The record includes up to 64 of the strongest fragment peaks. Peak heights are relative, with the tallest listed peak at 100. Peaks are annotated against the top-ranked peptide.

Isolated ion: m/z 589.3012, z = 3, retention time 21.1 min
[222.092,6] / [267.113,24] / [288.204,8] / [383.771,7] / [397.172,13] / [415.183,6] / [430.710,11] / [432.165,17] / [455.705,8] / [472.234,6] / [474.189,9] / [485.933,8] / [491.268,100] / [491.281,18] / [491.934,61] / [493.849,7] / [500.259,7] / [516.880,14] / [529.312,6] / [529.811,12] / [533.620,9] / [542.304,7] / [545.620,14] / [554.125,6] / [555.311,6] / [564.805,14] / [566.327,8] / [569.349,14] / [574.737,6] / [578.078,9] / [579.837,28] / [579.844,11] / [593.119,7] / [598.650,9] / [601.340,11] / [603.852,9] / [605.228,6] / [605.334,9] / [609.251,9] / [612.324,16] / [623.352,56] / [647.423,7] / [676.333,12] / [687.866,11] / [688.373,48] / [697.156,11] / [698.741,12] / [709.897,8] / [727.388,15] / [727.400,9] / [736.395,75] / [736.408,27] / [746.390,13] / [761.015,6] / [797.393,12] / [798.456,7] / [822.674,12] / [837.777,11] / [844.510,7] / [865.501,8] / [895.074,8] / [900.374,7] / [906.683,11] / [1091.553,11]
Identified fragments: [(288.204, "y2"), (529.312, "y10++"), (579.837, "y11++"), (623.352, "y12++"), (687.866, "y13++"), (736.395, "y14++"), (491.268, "y14+++"), (545.620, "y15+++"), (727.388, "y14-H2O++"), (267.113, "a2"), (415.183, "int. PEST")]
Suggested sequence: MYPESTTGSPARLSLR - 90%
Modifications: none
Calculated mass: 1764.8829 Da
Share of listed intensity explained: 36%
Bond coverage: 7 of 15
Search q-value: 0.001
Measured neutral mass: 1764.882 Da

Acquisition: Sample from Mus musculus. Sample details: material: hippocampus; extract: endogenous peptide extract. Keep in mind that nobody digested this sample with a protease before measuring it. What were the spectra measured on? timsTOF HT.